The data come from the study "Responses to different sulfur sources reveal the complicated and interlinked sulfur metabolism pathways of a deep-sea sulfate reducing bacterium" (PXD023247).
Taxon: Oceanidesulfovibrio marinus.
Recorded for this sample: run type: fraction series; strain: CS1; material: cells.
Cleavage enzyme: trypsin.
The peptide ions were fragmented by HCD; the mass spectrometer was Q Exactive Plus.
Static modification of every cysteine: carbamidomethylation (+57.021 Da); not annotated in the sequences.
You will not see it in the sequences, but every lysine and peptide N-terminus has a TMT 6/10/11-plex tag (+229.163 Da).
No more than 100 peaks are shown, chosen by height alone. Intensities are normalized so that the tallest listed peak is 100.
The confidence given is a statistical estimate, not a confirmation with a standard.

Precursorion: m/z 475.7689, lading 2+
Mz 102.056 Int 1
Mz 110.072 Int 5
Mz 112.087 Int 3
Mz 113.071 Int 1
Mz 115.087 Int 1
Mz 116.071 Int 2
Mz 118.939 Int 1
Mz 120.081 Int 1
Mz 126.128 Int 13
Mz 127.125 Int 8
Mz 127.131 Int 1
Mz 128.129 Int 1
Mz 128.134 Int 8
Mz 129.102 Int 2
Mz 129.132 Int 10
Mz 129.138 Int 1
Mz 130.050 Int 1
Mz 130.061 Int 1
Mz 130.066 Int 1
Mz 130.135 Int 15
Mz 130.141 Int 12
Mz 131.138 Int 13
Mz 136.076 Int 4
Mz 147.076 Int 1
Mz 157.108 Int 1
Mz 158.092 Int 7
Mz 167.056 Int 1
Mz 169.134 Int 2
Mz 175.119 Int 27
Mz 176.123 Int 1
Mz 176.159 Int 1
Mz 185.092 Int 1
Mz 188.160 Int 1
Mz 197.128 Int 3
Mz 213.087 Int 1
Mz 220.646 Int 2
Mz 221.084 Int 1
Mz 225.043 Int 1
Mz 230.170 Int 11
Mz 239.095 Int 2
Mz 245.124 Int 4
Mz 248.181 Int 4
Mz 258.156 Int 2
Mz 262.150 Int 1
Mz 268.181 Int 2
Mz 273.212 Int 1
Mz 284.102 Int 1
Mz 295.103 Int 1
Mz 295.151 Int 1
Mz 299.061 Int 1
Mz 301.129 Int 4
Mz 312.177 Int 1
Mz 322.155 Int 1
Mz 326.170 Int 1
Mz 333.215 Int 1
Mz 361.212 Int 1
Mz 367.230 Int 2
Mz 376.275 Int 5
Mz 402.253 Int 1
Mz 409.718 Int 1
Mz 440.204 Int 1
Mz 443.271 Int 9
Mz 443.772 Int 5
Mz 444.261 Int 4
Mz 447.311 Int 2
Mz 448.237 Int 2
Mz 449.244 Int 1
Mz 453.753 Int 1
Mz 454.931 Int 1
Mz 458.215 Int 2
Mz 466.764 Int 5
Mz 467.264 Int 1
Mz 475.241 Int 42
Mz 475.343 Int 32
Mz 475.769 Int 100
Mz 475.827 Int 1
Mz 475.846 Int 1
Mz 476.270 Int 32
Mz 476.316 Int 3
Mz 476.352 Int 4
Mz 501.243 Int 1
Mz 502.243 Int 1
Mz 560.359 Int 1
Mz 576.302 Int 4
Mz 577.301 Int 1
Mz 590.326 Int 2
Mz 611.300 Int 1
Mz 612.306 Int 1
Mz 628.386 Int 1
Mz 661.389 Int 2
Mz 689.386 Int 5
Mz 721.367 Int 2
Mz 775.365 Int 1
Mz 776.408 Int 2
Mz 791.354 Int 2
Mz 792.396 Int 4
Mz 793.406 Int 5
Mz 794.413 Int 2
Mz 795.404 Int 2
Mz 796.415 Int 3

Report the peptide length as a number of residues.
7 residues.

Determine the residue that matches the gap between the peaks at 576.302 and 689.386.
Taking the difference yields 113.084, in agreement with leucine or isoleucine (L/I), residue mass 113.084.

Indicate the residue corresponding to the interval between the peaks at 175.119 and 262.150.
The gap comes to 87.031. The residue that fits is serine (S), residue mass 87.032.

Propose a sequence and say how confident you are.
MGTGISR - 85% or anything else - 15%

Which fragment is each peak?
175.12 [y1 +R], 262.15 [y2 +S], 590.33 [y6], 361.21 [b1 +M], 576.30 [b4 +GTG], 689.39 [b5 +I], 776.41 [b6 +S], 157.11 [y1-H2O], 158.09 [y1-NH3], 245.12 [y2-NH3], 333.22 [a1], 661.39 [a5], 466.76 [parent-H2O++], 475.77 [parent++], 112.09 [immonium R-NH3], 230.17 [whole tag], 126.13 [reporter], 127.13 [reporter], 127.13 [reporter], 128.13 [reporter], 128.13 [reporter], 129.13 [reporter], 129.14 [reporter], 130.14 [reporter], 130.14 [reporter], 131.14 [reporter], 176.12 [y1 isotope], 467.26 [parent-H2O++ isotope], 476.27 [parent++ isotope], 577.30 [b4 isotope]

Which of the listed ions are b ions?
b1, b4, b5 and b6.

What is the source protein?
Cell division protein FtsZ (ftsZ, A0A6P1ZMH0), residues 226 to 232.

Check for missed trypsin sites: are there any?
No site was missed.